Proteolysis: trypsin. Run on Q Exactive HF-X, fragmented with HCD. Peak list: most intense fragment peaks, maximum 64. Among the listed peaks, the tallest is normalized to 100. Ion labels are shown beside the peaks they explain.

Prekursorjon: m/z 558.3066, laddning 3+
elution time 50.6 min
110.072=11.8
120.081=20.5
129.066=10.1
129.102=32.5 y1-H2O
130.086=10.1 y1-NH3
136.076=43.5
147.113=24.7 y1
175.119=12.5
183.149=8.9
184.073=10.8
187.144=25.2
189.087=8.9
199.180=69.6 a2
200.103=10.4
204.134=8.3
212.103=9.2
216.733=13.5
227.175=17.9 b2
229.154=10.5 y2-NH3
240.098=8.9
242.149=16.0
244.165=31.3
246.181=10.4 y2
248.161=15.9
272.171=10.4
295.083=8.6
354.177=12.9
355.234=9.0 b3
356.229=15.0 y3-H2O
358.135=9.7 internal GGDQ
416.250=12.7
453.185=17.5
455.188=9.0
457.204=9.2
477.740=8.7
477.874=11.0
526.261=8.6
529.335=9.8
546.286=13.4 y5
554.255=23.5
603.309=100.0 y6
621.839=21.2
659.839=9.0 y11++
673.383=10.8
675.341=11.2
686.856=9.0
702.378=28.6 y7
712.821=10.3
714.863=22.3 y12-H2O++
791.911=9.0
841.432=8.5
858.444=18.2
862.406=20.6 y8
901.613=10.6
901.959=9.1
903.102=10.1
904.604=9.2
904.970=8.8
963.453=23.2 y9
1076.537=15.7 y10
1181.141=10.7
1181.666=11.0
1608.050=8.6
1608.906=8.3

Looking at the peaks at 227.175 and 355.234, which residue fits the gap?
Here the gap is 128.059, a match for glutamine (Q) with its residue mass of 128.059.

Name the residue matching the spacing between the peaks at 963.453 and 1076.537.
Peak-to-peak difference 113.084; matches leucine or isoleucine (L/I), residue mass 113.084.

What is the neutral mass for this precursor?
That works out to 1671.898 Da: (m/z − 1.00728) × 3.

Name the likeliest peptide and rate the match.
ILQK[+114.0429]LTC[+57.0215]VGGDQVK [0.99]

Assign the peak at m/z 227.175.
Peak at m/z 227.175, assigned b2: the first 2 residues (IL), charge 1+.

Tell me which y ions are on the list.
y1, y2, y5, y6, y7, y8, y9, y10 and y11.